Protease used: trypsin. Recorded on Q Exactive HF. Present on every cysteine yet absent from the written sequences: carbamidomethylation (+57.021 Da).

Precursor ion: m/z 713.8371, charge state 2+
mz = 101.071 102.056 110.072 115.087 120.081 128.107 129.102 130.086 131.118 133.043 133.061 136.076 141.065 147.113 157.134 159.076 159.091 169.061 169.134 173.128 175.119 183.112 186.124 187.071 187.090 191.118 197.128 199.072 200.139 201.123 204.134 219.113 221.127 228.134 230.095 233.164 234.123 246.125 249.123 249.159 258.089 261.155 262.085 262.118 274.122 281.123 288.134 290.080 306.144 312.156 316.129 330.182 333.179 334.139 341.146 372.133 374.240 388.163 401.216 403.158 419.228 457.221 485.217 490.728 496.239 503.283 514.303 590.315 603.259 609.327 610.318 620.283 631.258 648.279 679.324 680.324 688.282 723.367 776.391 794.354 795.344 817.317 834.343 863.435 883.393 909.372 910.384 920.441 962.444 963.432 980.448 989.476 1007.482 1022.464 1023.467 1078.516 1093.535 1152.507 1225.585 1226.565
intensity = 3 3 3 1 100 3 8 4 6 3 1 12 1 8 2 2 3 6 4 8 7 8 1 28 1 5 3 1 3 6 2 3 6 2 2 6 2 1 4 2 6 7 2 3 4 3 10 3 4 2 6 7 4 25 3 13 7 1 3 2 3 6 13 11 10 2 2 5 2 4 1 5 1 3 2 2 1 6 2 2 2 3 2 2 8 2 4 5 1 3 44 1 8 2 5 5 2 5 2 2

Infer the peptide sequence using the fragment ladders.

In neutral form, the 2+ precursor at m/z 713.8371 has a mass of 1425.660 Da.

y series, read from the C-terminus, beginning at water plus a proton (19.018):
y1 147.113: +128.095 = K
y(n) 333.179: +186.066 = a gap that may be W, or A + D, or E + G (this step gives no order)
y(n) 496.239: +163.060 = Y
y(n) 609.327: +113.088 = L/I
y(n) 723.367: +114.040 = N
y(n) 883.393: +160.026 = C(+57.02)
y(n) 980.448: +97.055 = P
y(n) 1093.535: +113.087 = L/I
Remainder from the last y ion to MH+: 333.13 = a gap that may be F + W, or M(+15.99) + W (this step gives no order)

b series | from N-terminus | start H+ (1.007):
b(n) 187.071: +186.064 = a gap that may be W, or A + D, or E + G (this step gives no order)
b(n) 334.139: +147.068 = F

Together the steps give [186.064 Da]FLPCNLY[186.066 Da]K, with each open stretch written as its mass. L is written for L/I.

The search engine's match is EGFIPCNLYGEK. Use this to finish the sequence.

- EG: calculated 186.064, observed 186.064
- GE: calculated 186.064, observed 186.066
Peptide mass: 1425.660 Da (calculated).

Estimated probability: 98%
Interpreted peaks: 102.056 a1, 120.081 immonium F, 129.102 y1-H2O, 130.086 y1-NH3, 133.043 immonium C(cam), 136.076 immonium Y, 147.113 y1, 159.076 a2, 169.061 b2-H2O, 187.071 b2, 200.139 internal NL-CO, 228.134 internal NL, 230.095 internal PC-CO, 258.089 internal PC, 306.144 a3, 316.129 b3-H2O, 333.179 y3, 334.139 b3, 372.133 internal PCN, 388.163 internal CNL, 485.217 internal IPCN, 490.728 y8++, 496.239 y4, 609.327 y5, 648.279 internal PCNLY, 723.367 y6, 883.393 y7, 962.444 y8-H2O, 963.432 y8-NH3, 980.448 y8, 1093.535 y9